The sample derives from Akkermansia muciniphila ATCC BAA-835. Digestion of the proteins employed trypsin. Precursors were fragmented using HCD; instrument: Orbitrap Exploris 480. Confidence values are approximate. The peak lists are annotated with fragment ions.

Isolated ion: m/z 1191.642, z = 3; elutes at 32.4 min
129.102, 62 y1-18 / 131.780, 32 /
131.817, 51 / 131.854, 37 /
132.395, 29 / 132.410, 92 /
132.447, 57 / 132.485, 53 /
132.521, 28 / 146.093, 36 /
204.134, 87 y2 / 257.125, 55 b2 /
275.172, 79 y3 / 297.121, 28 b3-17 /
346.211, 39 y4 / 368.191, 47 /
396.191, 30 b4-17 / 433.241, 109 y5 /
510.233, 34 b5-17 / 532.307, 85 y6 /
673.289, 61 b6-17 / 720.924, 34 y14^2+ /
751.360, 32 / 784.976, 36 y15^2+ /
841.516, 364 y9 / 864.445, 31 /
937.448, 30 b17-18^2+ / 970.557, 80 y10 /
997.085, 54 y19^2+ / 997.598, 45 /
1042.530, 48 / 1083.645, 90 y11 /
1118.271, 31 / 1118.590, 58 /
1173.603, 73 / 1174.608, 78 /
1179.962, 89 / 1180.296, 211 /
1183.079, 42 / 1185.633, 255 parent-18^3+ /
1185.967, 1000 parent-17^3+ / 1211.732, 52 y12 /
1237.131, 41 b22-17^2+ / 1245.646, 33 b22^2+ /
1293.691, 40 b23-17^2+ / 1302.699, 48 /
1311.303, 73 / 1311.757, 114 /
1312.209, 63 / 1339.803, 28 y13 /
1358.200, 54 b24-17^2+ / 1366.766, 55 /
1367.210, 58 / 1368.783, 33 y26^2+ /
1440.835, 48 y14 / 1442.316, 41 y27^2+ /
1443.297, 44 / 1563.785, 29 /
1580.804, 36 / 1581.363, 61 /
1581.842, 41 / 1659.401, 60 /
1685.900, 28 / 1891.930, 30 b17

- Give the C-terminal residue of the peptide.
  Lysine (K)

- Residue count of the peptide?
  The peptide has 33 residues.

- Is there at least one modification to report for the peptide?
  No, none.

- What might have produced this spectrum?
  QQGVNYFDTSGNRIPVDLKTQKLEPLVVSAAGK
P(correct): 99%
Close rivals: none

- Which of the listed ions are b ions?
  b2, b17 and b22.

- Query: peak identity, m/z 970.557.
  Assignment for m/z 970.557: y10, i.e. the last 10 residues (EPLVVSAAGK), charge 1+.

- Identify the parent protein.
  Sodium ion-translocating decarboxylase, beta subunit (Amuc_0204, B2UM99), residues 198 to 230.